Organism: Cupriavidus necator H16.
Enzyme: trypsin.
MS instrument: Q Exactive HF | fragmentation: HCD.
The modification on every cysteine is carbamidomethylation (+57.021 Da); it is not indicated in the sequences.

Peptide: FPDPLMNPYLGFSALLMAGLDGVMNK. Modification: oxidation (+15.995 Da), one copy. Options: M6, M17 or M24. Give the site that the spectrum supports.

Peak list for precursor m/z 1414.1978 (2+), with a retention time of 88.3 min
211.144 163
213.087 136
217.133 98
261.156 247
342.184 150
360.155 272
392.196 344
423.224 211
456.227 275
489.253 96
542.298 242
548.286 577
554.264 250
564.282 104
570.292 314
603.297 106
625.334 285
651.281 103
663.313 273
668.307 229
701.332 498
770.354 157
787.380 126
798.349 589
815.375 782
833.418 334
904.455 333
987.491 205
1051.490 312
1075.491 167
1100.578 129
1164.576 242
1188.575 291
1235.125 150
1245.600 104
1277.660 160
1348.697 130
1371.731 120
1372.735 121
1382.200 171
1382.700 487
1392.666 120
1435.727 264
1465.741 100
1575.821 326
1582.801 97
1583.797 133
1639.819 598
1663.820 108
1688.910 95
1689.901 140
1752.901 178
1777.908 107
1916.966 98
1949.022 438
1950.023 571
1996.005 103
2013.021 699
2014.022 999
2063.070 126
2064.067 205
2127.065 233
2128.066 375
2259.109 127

Ion evidence (y3 at 392.196, y5 at 548.286 and y8 at 833.418) fits M17, not M24. Fits M17, not M6: b7 at 815.375, y16 at 1639.819 and y19 at 2013.021. site: M17 | peptide: FPDPLMNPYLGFSALLM[Oxidation]AGLDGVMNK.

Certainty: near certain
Peak annotations:
211.144	internal PL
213.087	internal PD
217.133	a2
261.156	y2
342.184	internal PLM
360.155	b3
392.196	y3
423.224	internal PDPL
456.227	internal PLMN
542.298	a5
548.286	y5
554.264	internal PDPLM
570.292	b5
663.313	y6
668.307	internal PDPLMN
701.332	b6
787.380	a7
798.349	b7-NH3
815.375	b7
833.418	y8
904.455	y9
987.491	y10-CH4SO
1051.490	y10
1075.491	b9
1100.578	y11-CH4SO
1164.576	y11
1188.575	b10
1245.600	b11
1277.660	y12
1348.697	y13
1371.731	y14-CH4SO
1372.735	y14-CH4SO 13C
1382.200	precursor-CH4SO++
1382.700	precursor-CH4SO++ 13C
1392.666	b12
1435.727	y14
1575.821	y16-CH4SO
1582.801	y15
1583.797	y15 13C
1639.819	y16
1663.820	b15
1688.910	y17-CH4SO
1689.901	y17-CH4SO 13C
1752.901	y17
1949.022	y19-CH4SO
1950.023	y19-CH4SO 13C
1996.005	y19-NH3
2013.021	y19
2014.022	y19 13C
2063.070	y20-CH4SO
2064.067	y20-CH4SO 13C
2127.065	y20
2128.066	y20 13C